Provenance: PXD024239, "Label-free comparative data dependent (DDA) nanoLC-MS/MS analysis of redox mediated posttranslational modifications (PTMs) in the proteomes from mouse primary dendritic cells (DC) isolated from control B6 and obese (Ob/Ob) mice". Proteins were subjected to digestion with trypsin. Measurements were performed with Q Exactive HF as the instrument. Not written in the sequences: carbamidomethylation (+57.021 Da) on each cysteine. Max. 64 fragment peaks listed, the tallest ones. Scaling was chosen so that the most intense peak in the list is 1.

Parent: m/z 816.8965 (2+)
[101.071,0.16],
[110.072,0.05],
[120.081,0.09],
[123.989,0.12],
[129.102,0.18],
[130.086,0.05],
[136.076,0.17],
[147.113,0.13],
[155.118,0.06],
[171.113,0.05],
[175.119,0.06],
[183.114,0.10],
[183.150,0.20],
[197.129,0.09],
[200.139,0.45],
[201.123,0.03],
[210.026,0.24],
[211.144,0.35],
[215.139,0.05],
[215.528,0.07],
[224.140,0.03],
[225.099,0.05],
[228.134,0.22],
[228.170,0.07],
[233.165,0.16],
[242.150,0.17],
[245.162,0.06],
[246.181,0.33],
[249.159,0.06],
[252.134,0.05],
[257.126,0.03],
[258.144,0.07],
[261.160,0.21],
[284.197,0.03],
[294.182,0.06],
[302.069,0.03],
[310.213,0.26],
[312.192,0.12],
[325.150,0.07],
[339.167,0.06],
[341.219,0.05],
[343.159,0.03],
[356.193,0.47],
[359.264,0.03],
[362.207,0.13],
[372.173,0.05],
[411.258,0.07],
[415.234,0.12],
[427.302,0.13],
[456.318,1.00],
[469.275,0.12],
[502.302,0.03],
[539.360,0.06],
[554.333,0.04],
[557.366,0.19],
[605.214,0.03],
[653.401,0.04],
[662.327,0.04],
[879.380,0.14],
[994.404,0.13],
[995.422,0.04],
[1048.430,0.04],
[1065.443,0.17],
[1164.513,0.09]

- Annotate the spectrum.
  101.071 immonium Q
129.102 y1-H2O
130.086 y1-NH3
147.113 y1
200.139 a2
228.134 b2
258.144 y2-NH3
284.197 internal LVA
339.167 b3-NH3
341.219 internal QLV
343.159 internal VADG
356.193 b3
469.275 b4
502.302 y4
662.327 y5
879.380 y7
994.404 y8
1065.443 y9
1164.513 y10

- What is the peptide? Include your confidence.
  NIQLVADGCCNLQK
Posterior probability: 99%

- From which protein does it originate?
  Monofunctional C1-tetrahydrofolate synthase, mitochondrial (Mthfd1l, Q3V3R1), residues 769 to 782.

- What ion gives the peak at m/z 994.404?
  m/z: 994.404 | Ion: y8 | Description: the last 8 residues (DGCCNLQK), charge 1+

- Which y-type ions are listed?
  y1, y4, y5, y7, y8, y9 and y10.

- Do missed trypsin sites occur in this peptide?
  Missed sites: 0.